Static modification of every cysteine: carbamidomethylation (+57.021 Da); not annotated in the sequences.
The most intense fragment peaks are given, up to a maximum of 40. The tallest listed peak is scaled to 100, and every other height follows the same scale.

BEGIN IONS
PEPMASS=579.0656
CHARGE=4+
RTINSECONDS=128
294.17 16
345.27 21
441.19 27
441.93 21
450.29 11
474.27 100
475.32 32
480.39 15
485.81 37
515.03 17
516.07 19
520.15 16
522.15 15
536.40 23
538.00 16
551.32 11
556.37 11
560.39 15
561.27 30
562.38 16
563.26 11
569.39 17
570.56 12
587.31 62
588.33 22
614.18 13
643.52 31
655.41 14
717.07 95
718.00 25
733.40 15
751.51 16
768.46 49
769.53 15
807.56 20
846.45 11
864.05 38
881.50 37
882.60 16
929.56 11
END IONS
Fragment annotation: 345.27 is y3, 474.27 is y4, 587.31 is y5, 294.17 is y5²⁺, 929.56 is y8, 643.52 is y11²⁺, 717.07 is y12²⁺, 655.41 is b7, 768.46 is b8, 881.50 is b9, 515.03 is b10²⁺, 807.56 is b15²⁺, 864.05 is b16²⁺, 475.32 is y4+i, 588.33 is y5+i, 769.53 is b8+i, 882.60 is b9+i
ID: QIIGADGLIFQDLNDLIEAVR [0.90]
Modifications: none; Elemental formula: C103H169N27O33; Error: -1.9 ppm; Bond coverage: 9 of 20; Measured neutral mass: 2312.233 Da

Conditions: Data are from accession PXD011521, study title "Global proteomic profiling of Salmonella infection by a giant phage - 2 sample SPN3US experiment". The study profiles the proteome of Salmonella enterica serovar Typhimurium cells infected with the giant phage SPN3US. It compares them with an uninfected culture at 20 minutes post infection. Each sample's gel lane was cut into six slices that were analysed separately. The digesting enzyme was trypsin. Mass spectrometer used: LTQ Orbitrap Velos. Low-resolution MS/MS; allow 0.5 m/z on fragment masses.